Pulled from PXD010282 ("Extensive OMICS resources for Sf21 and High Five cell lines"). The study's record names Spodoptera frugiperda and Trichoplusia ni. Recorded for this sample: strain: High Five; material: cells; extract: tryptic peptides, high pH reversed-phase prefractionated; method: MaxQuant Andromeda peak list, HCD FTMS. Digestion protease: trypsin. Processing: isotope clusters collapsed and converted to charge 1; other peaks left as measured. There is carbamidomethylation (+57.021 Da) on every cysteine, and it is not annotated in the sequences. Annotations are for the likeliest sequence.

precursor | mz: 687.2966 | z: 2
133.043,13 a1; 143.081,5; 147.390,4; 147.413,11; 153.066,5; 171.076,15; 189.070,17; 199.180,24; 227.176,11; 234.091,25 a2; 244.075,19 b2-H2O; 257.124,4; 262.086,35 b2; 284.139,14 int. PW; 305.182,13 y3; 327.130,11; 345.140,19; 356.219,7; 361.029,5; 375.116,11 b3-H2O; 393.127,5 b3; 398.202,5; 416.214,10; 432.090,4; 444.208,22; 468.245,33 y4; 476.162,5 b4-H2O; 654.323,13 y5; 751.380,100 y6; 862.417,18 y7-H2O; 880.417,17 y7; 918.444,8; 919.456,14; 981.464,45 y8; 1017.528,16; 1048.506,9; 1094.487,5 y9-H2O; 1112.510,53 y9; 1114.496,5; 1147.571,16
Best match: CTMTEPWYGTK
Est. probability: 99%
Mods: only the fixed ones
Monoisotopic mass: 1372.5792 Da
Precursor error: -0.4 ppm
Order not fixed by the main ion series: C1-T2, G9-K11